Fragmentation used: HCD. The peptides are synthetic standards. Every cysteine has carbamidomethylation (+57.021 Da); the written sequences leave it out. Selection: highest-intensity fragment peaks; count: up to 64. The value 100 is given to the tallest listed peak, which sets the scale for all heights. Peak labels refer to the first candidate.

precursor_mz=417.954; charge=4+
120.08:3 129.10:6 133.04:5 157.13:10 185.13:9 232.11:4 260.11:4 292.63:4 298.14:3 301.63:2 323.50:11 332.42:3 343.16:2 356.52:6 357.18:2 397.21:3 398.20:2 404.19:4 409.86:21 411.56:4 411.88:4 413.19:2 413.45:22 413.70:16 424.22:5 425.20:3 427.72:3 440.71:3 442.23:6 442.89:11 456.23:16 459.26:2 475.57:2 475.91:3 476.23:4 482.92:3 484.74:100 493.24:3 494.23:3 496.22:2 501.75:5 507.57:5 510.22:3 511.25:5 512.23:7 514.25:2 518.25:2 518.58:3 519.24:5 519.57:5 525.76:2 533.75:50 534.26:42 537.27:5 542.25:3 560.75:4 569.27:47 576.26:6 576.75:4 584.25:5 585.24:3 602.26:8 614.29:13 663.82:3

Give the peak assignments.
y7++ 427.72, y8++ +G 456.23, y9++ +G 484.74, y9+++ 323.50, y10+++ +V 356.52, y11++ +C 614.29, y11+++ 409.86, y12++ +V 663.82, y12+++ 442.89, y12++++ 332.42, y13+++ +V 475.91, y13++++ 357.18, y14+++ +D 514.25, b3+ +QDV 343.16, b4+ +V 442.23, b5+ +C 602.26, y9-NH3++ 476.23, y10-NH3++ 525.76, b4-H2O+ 424.22, b4-NH3+ 425.20, b5-H2O+ 584.25, p-H2O++++ 413.45, p-NH3++++ 413.70, VC-CO internal 232.11, VC internal 260.11, Imm-C(cam) 133.04

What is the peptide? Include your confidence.
  QDVVCVGGSHQGRNR, probability 99%